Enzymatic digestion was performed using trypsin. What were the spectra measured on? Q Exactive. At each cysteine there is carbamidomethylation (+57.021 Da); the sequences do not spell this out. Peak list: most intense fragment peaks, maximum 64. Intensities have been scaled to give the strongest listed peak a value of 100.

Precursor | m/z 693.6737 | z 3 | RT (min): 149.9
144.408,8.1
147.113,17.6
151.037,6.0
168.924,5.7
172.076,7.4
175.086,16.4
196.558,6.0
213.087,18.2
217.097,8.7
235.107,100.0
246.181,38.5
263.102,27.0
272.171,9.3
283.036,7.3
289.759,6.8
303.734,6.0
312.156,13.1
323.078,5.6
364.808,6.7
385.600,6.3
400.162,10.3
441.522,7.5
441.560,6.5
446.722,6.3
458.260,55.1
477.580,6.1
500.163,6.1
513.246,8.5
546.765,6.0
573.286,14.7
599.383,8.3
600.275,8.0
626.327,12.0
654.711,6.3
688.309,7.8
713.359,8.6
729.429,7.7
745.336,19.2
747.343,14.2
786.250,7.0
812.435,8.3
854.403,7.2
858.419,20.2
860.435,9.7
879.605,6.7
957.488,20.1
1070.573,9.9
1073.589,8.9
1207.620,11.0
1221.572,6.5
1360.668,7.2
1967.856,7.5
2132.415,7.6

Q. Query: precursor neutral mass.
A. 2077.999 Da, calculated as (m/z − 1.00728) × 3.

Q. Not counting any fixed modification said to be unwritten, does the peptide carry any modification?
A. None to report.

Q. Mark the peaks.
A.
147.113: y1 +K
246.181: y2 +V
458.260: y4 +PD
573.286: y5 +D
688.309: y6 +D
745.336: y7 +G
858.419: y8 +L
957.488: y9 +V
1070.573: y10 +I
1207.620: y11 +H
263.102: b2 +DF
235.107: a2
213.087: internal DP
312.156: internal PDV
400.162: internal FDH
513.246: internal LFDH

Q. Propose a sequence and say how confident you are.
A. DFFSLFDHIVLGDDPDVK (0.99)

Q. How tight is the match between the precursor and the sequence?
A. The deviation from the calculated m/z of 693.6738 is -0.2 ppm.